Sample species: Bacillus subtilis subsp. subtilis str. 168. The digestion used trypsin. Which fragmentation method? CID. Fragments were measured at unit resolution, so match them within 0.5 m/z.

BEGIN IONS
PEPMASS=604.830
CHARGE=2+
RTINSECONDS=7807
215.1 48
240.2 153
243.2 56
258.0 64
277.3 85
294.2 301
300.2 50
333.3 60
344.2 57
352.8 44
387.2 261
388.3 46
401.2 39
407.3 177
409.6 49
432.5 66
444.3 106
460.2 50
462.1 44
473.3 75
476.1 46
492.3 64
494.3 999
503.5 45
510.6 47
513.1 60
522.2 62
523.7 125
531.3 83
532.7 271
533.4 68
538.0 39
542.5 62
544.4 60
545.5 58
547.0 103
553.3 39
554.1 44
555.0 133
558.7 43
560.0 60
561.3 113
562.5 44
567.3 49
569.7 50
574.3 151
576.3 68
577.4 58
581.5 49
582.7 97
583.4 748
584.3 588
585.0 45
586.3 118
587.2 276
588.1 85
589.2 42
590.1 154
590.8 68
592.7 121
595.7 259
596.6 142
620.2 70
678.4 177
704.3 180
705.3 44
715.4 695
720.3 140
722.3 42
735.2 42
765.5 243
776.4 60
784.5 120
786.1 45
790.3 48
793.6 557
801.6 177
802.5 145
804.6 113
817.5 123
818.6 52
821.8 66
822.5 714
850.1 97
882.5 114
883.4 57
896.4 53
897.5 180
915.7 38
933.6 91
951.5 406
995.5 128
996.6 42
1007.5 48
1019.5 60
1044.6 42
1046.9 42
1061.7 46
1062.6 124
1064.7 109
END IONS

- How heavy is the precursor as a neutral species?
  1207.645 Da, calculated as (m/z − 1.00728) × 2.

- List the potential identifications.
  (+43.01)-TLEGSALSIFK
Estimated confidence: high, 85%

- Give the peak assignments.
  y2 = 294.2; y3 = 407.3; y4 = 494.3; y6 = 678.4; y7 = 765.5; y8 = 822.5; y9 = 951.5; y10 = 1064.7; b3 = 387.2; b4 = 444.3; b5 = 531.3; b7 = 715.4; b10 = 1062.6; y2-NH3 = 277.3; b2-H2O = 240.2; b9-H2O = 897.5; b10-H2O = 1044.6; a6 = 574.3; p-H2O^2 = 595.7; b3+i = 388.3

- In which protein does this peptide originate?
  Phosphate acyltransferase (plsX, P71018), residues 234 to 244.

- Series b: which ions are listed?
  b3, b4, b5, b7 and b10.